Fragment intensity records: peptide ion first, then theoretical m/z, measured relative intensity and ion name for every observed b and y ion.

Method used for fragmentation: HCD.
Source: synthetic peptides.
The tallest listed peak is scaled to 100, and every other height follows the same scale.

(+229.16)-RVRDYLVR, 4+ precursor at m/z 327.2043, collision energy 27
175.119 [25.0%] [y1]
193.639 [4.0%] [b1 2+]
214.485 [6.0%] [b3 3+]
252.827 [100.0%] [b4 3+]
274.187 [62.0%] [y2]
307.182 [5.0%] [b5 3+]
307.515 [4.0%] [y7 3+]
344.877 [5.0%] [b6 3+]
377.899 [5.0%] [b7 3+]
378.738 [4.0%] [b4 2+]
387.271 [19.0%] [y3]
460.269 [3.0%] [b5 2+]
460.769 [7.0%] [y7 2+]
516.811 [7.0%] [b6 2+]
550.335 [35.0%] [y4]

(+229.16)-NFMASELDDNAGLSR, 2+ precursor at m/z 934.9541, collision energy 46
175.119 [52.0%] [y1]
262.151 [11.0%] [y2]
344.213 [100.0%] [b1]
375.235 [3.0%] [y3]
432.257 [9.0%] [y4]
491.282 [59.0%] [b2]
503.294 [12.0%] [y5]
617.337 [65.0%] [y6]
622.322 [38.0%] [b3]
693.359 [25.0%] [b4]
732.363 [17.0%] [y7]
780.391 [16.0%] [b5]
847.390 [2.0%] [y8]
909.434 [16.0%] [b6]
960.474 [2.0%] [y9]
1022.518 [2.0%] [b7]
1137.545 [2.0%] [b8]
1252.572 [3.0%] [b9]

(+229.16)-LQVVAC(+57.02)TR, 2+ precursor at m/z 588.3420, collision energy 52
175.119 [59.0%] [y1]
276.167 [15.0%] [y2]
343.254 [56.0%] [b1]
436.197 [5.0%] [y3]
471.313 [100.0%] [b2]
507.234 [8.0%] [y4]
570.381 [44.0%] [b3]
606.303 [5.0%] [y5]
669.450 [13.0%] [b4]
705.371 [4.0%] [y6]
740.487 [3.0%] [b5]
833.430 [4.0%] [y7]

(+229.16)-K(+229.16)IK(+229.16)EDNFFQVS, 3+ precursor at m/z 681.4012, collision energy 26
106.050 [5.9%] [y1]
205.118 [35.3%] [y2]
333.177 [5.9%] [y3]
593.910 [5.9%] [b4 2+]
651.423 [52.9%] [b5 2+]
708.445 [17.6%] [b6 2+]
781.979 [35.3%] [b7 2+]
855.513 [70.6%] [b8 2+]
919.543 [100.0%] [b9 2+]

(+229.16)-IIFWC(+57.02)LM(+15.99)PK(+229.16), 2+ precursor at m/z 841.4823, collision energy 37
343.254 [70.0%] [b1]
376.276 [12.0%] [y1]
447.243 [2.0%] [y5 2+]
456.338 [56.0%] [b2]
473.328 [100.0%] [y2]
603.407 [46.0%] [b3]
620.364 [5.0%] [y3]
733.448 [3.0%] [y4]
789.486 [19.0%] [b4]
893.479 [4.0%] [y5]
949.517 [25.0%] [b5]
1062.601 [19.0%] [b6]
1079.558 [3.0%] [y6]
1209.636 [3.0%] [b7]
1226.626 [3.0%] [y7]
1339.710 [2.0%] [y8]

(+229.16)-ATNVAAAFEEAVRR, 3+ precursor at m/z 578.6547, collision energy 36
166.114 [3.0%] [y2 2+]
175.119 [100.0%] [y1]
215.648 [2.0%] [y3 2+]
251.166 [41.0%] [y4 2+]
301.207 [18.0%] [b1]
315.688 [52.0%] [y5 2+]
331.220 [4.0%] [y2]
380.209 [12.0%] [y6 2+]
402.255 [9.0%] [b2]
430.288 [8.0%] [y3]
453.743 [23.0%] [y7 2+]
489.262 [21.0%] [y8 2+]
501.326 [13.0%] [y4]
516.298 [99.0%] [b3]
524.780 [14.0%] [y9 2+]
560.299 [14.0%] [y10 2+]
609.833 [5.0%] [y11 2+]
615.366 [92.0%] [b4]
630.368 [17.0%] [y5]
666.855 [6.0%] [y12 2+]
686.403 [54.0%] [b5]
717.378 [21.0%] [y13 2+]
757.441 [44.0%] [b6]
759.411 [15.0%] [y6]
780.423 [42.0%] [b13 2+]
828.478 [40.0%] [b7]
906.479 [10.0%] [y7]
975.546 [4.0%] [b8]
977.516 [6.0%] [y8]
1048.553 [6.0%] [y9]
1104.589 [5.0%] [b9]
1119.591 [2.0%] [y10]
1233.631 [2.0%] [b10]

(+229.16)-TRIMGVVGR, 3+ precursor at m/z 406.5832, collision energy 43
166.108 [1.0%] [y3 2+]
175.119 [89.0%] [y1]
232.140 [31.0%] [y2]
244.163 [45.0%] [b2 2+]
300.705 [3.0%] [b3 2+]
331.209 [67.0%] [y3]
366.225 [6.0%] [b4 2+]
394.736 [47.0%] [b5 2+]
430.277 [100.0%] [y4]
444.270 [20.0%] [b6 2+]
487.299 [85.0%] [y5]
493.805 [4.0%] [b7 2+]
618.339 [43.0%] [y6]
731.423 [22.0%] [y7]
788.465 [9.0%] [b5]
887.524 [4.0%] [y8]